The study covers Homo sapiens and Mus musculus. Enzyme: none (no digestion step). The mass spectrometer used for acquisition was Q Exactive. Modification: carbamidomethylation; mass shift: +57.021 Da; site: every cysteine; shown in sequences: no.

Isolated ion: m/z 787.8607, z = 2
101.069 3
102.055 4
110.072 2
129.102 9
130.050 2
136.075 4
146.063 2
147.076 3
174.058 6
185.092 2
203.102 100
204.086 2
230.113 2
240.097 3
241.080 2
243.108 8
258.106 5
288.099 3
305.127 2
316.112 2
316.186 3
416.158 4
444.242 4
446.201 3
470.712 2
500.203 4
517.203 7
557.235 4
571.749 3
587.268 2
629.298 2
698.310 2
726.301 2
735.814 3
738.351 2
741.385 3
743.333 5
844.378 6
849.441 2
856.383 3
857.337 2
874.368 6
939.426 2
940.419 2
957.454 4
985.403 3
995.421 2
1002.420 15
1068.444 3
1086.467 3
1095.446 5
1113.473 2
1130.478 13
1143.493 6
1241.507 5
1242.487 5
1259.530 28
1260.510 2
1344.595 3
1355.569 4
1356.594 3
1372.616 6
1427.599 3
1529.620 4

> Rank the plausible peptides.
(ac)-MNQTDKNQQEIPS 99%

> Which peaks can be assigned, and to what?
203.102: y2 +PS
316.186: y3 +I
174.058: b1 +(ac)-M
288.099: b2 +N
416.158: b3 +Q
517.203: b4 +T
874.368: b7 +DKN
1002.420: b8 +Q
1130.478: b9 +Q
1259.530: b10 +E
1372.616: b11 +I
185.092: y2-18
857.337: b7-17
985.403: b8-17
1113.473: b9-17
557.235: b9-17^2+
1241.507: b10-18
1242.487: b10-17
1355.569: b11-17
146.063: a1
230.113: internal QT
240.097: internal QE-18
243.108: internal NQ
258.106: internal QE
101.069: imm(Q)
102.055: imm(E)